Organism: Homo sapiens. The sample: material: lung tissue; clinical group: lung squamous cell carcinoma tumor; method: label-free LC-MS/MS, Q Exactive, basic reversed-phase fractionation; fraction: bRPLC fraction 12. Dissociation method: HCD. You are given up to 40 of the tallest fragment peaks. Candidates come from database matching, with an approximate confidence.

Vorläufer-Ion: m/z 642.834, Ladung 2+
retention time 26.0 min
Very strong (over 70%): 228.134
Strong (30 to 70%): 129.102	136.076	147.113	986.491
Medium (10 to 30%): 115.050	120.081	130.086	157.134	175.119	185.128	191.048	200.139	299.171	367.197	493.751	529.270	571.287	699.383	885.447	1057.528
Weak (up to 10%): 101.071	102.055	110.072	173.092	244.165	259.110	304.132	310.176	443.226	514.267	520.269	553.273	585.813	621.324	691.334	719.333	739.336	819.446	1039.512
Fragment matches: y1 (147.113), y2 (310.176), y3 (367.197), y4 (514.267), y5 (571.287), y6 (699.383), y8 (885.447), y8^2 (443.226), y9 (986.491), y9^2 (493.751), y10 (1057.528), y10^2 (529.270), y11^2 (585.813), b1 (115.050), b2 (228.134), b3 (299.171), y1-18 (129.102), y1-17 (130.086), y10-18 (1039.512), y10-18^2 (520.269), a2 (200.139), int. LA-28 (157.134), int. AT (173.092), int. LA (185.128), imm. E (102.055), imm. F (120.081), imm. Y (136.076)
Peptide call: (+43.01)-ALATGEKGFGYK (0.99)
Mods: carbamylation on the N-terminus
Chemical formula: C58H89N15O18
Calculated mass: 1283.6510 Da
Explained intensity: 85%
Bonds covered: 10 of 11
Protein match: Peptidyl-prolyl cis-trans isomerase B (PPIB, P23284)
Organism: Homo sapiens
Measured neutral mass: 1283.653 Da